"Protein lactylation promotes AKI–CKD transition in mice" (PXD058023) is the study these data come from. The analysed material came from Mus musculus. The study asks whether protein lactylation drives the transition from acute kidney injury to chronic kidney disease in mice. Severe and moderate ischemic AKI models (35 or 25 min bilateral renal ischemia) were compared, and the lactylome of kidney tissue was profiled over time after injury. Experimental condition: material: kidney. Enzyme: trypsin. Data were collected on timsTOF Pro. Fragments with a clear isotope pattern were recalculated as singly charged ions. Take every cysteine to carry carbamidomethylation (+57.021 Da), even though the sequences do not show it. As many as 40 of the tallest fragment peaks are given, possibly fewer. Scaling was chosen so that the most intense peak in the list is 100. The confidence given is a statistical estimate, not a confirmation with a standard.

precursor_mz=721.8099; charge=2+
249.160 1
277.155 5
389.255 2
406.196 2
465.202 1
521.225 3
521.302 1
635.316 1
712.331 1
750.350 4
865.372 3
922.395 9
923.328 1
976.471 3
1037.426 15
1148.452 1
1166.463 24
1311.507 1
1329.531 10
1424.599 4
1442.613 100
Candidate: IYEDGDDDMK[hydroxyisobutyryl]R - 90%
Calculated monoisotopic mass: 1441.6031 Da; Precursor error: +1.5 ppm; Share of listed intensity explained: 95%; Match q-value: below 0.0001; Protein: Calcyclin-binding protein (Cacybp, Q9CXW3); Residues: 199-209; Neutral mass: 1441.605 Da; Residues whose order the peaks leave open: K10-R11
Fragment matches:
249.160 1 a2
277.155 5 b2
389.255 2 y2
406.196 2 b3
465.202 1 unassigned
521.225 3 b4
521.302 1 unassigned
635.316 1 y4
712.331 1 unassigned
750.350 4 y5
865.372 3 y6
922.395 9 y7
923.328 1 b8
976.471 3 unassigned
1037.426 15 y8
1148.452 1 y9-H2O
1166.463 24 y9
1311.507 1 y10-H2O
1329.531 10 y10
1424.599 4 unassigned
1442.613 100 p